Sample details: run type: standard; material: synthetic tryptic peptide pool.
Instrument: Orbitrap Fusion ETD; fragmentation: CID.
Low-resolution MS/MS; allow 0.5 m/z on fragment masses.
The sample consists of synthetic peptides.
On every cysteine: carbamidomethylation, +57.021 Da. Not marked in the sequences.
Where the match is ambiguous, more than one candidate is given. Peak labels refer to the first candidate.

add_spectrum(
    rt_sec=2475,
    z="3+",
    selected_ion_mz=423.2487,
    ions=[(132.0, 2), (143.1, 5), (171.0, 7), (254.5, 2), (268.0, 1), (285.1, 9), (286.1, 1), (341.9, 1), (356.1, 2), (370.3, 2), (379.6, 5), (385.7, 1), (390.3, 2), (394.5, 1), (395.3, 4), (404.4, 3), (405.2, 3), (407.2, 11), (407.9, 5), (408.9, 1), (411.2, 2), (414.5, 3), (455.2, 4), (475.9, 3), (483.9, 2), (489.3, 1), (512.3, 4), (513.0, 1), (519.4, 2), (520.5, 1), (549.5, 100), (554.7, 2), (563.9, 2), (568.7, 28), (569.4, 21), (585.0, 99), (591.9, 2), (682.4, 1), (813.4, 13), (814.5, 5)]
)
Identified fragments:
mz,ion
143.1,a2+
171.0,b2+
407.2,y7++
455.2,b4+
475.9,y8++
512.3,b9++
549.5,y9++
568.7,b10++
585.0,y10++
813.4,y7+
814.5,y7+ M+1
Candidate: VAFHPARPFLL (almost certain, 99%)
Modifications: none; Calculated mass: 1266.7237 Da; Precursor mass error: +0.4 ppm; Share of listed intensity explained: 77%; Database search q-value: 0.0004; Neutral mass: 1266.724 Da; Specificity: one end was not made by the enzyme; Stretches of unproven order: P5-F9